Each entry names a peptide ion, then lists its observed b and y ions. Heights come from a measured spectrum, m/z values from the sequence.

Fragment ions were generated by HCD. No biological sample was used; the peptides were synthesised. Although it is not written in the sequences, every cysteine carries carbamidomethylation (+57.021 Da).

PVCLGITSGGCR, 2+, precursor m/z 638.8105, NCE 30
- 175.119 (23) [y1]
- 197.128 (39) [b2]
- 357.159 (60) [b3]
- 637.272 (48) [y6]
- 750.356 (26) [y7]
- 807.378 (100) [y8]
- 920.462 (48) [y9]
- 1080.492 (88) [y10]
- 1179.561 (17) [y11]

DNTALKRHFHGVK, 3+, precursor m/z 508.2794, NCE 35
- 147.113 (100) [y1]
- 230.077 (31) [b2]
- 246.181 (7) [y2]
- 303.203 (20) [y3]
- 331.125 (5) [b3]
- 440.262 (15) [y4]
- 504.796 (16) [y8^2]
- 561.338 (36) [y9^2]
- 587.330 (8) [y5]
- 596.857 (65) [y10^2]
- 639.329 (41) [b11^2]
- 643.341 (6) [b6]
- 647.381 (65) [y11^2]
- 688.863 (16) [b12^2]
- 724.389 (7) [y6]

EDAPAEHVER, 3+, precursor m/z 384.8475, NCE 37
- 175.119 (63) [y1]
- 245.077 (7) [b2]
- 270.648 (90) [y4^2]
- 304.162 (43) [y2]
- 335.169 (12) [y5^2]
- 370.688 (44) [y6^2]
- 403.230 (79) [y3]
- 419.214 (37) [y7^2]
- 540.289 (100) [y4]
- 669.331 (59) [y5]
- 740.369 (88) [y6]
- 837.421 (11) [y7]

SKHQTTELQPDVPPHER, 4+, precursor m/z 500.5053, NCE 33
- 175.119 (22) [y1]
- 216.134 (6) [b2]
- 269.640 (14) [y4^2]
- 304.162 (3) [y2]
- 316.163 (11) [y8^3]
- 318.167 (50) [y5^2]
- 353.193 (3) [b3]
- 367.701 (2) [y6^2]
- 406.698 (7) [b7^2]
- 441.220 (14) [y3]
- 463.241 (20) [b8^2]
- 473.741 (20) [y8^2]
- 481.252 (4) [b4]
- 527.270 (15) [b9^2]
- 538.273 (62) [y4]
- 633.310 (3) [b11^2]
- 635.326 (100) [y5]
- 734.394 (18) [y6]
- 812.390 (11) [b7]
- 849.421 (13) [y7]
- 925.474 (9) [b8]
- 946.474 (9) [y8]
- 1053.532 (4) [b9]

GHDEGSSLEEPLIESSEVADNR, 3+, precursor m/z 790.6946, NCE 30
- 175.119 (11) [y1]
- 195.088 (5) [b2]
- 289.162 (62) [y2]
- 310.115 (5) [b3]
- 392.167 (3) [b8^2]
- 404.189 (18) [y3]
- 439.157 (4) [b4]
- 456.688 (9) [b9^2]
- 475.226 (43) [y4]
- 496.179 (5) [b5]
- 521.210 (12) [b10^2]
- 560.267 (2) [y10^2]
- 569.736 (30) [b11^2]
- 574.294 (46) [y5]
- 583.211 (9) [b6]
- 626.278 (15) [b12^2]
- 665.336 (28) [y12^2]
- 670.243 (13) [b7]
- 682.820 (12) [b13^2]
- 703.337 (28) [y6]
- 747.341 (7) [b14^2]
- 783.327 (23) [b8]
- 790.369 (100) [y7]
- 877.401 (74) [y8]
- 912.369 (35) [b9]
- 1006.444 (84) [y9]
- 1041.412 (74) [b10]
- 1119.528 (38) [y10]
- 1138.465 (2) [b11]
- 1232.612 (8) [y11]
- 1251.549 (34) [b12]
- 1329.664 (19) [y12]
- 1364.633 (8) [b13]
- 1458.707 (3) [y13]
- 1493.675 (4) [b14]

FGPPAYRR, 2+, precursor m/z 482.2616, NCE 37
- 175.119 (89) [y1]
- 205.097 (20) [b2]
- 302.150 (4) [b3]
- 331.220 (4) [y2]
- 331.690 (68) [y5^2]
- 380.217 (100) [y6^2]
- 408.727 (100) [y7^2]
- 470.240 (2) [b5]
- 494.283 (7) [y3]
- 565.320 (14) [y4]
- 662.373 (80) [y5]
- 759.426 (8) [y6]
- 789.404 (6) [b7]
- 816.448 (12) [y7]

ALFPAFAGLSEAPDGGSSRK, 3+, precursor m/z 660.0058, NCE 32
- 147.113 (14) [y1]
- 185.128 (46) [b2]
- 402.204 (53) [y8^2]
- 591.321 (12) [y6]
- 630.813 (11) [y13^2]
- 666.331 (33) [y14^2]
- 739.865 (29) [y15^2]
- 803.401 (61) [y8]
- 823.910 (100) [y17^2]
- 874.438 (28) [y9]
- 897.444 (12) [y18^2]
- 1003.480 (9) [y10]
- 1090.512 (34) [y11]
- 1203.596 (13) [y12]
- 1260.618 (10) [y13]

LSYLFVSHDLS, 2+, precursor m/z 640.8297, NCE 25
- 106.050 (12) [y1]
- 110.071 (1) [Imm-H]
- 201.123 (47) [b2]
- 219.134 (5) [y2]
- 334.161 (1) [y3]
- 364.187 (61) [b3]
- 402.698 (2) [y7^2]
- 471.220 (20) [y4]
- 474.253 (9) [b8^2]
- 477.271 (25) [b4]
- 531.766 (43) [b9^2]
- 540.772 (17) [y9^2]
- 558.252 (46) [y5]
- 588.308 (8) [b10^2]
- 624.339 (9) [b5]
- 657.320 (46) [y6]
- 723.408 (4) [b6]
- 804.389 (100) [y7]
- 810.440 (1) [b7]
- 917.473 (41) [y8]
- 947.499 (4) [b8]
- 1062.526 (34) [b9]
- 1080.536 (30) [y9]
- 1167.568 (21) [y10]
- 1175.609 (9) [b10]

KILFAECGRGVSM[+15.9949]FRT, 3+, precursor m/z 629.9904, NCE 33
- 120.066 (9) [y1]
- 242.186 (20) [b2]
- 276.167 (2) [y2]
- 355.270 (11) [b3]
- 423.235 (3) [y3]
- 502.339 (2) [b4]
- 513.761 (3) [y9^2]
- 538.289 (1) [b9^2]
- 573.376 (1) [b5]
- 593.776 (10) [y10^2]
- 616.334 (1) [b11^2]
- 657.302 (3) [y5]
- 658.298 (8) [y11^2]
- 693.816 (24) [y12^2]
- 733.368 (3) [b13^2]
- 756.371 (1) [y6]
- 767.350 (52) [y13^2]
- 806.902 (1) [b14^2]
- 813.392 (3) [y7]
- 823.893 (100) [y14^2]
- 880.435 (29) [y15^2]

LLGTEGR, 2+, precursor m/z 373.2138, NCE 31
- 175.119 (7) [y1]
- 227.175 (8) [b2]
- 232.140 (10) [y2]
- 361.183 (3) [y3]
- 462.231 (5) [y4]
- 519.252 (100) [y5]
- 632.336 (29) [y6]

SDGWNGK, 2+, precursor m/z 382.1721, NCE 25
- 147.113 (7) [y1]
- 203.066 (34) [b2]
- 204.134 (14) [y2]
- 260.088 (3) [b3]
- 281.143 (1) [y5^2]
- 318.177 (24) [y3]
- 338.656 (2) [y6^2]
- 504.257 (10) [y4]
- 561.278 (100) [y5]
- 676.305 (29) [y6]

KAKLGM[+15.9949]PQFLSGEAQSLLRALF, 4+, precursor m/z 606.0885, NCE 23
- 166.086 (100) [y1]
- 279.170 (9) [y2]
- 366.742 (3) [y6^2]
- 410.258 (6) [y7^2]
- 468.583 (7) [b13^3]
- 474.287 (8) [y8^2]
- 492.262 (13) [b14^3]
- 506.309 (10) [y4]
- 509.281 (5) [b9^2]
- 534.948 (8) [b15^3]
- 563.959 (21) [b16^3]
- 565.823 (15) [b10^2]
- 609.339 (14) [b11^2]
- 619.393 (53) [y5]
- 637.850 (9) [b12^2]
- 691.382 (17) [b19^3]
- 702.371 (75) [b13^2]
- 715.061 (81) [b20^3]
- 732.477 (19) [y6]
- 737.890 (43) [b14^2]
- 752.756 (75) [b21^3]
- 801.919 (25) [b15^2]
- 819.509 (45) [y7]
- 845.435 (22) [b16^2]
- 901.977 (7) [b17^2]
- 947.567 (9) [y8]
- 1072.088 (6) [b20^2]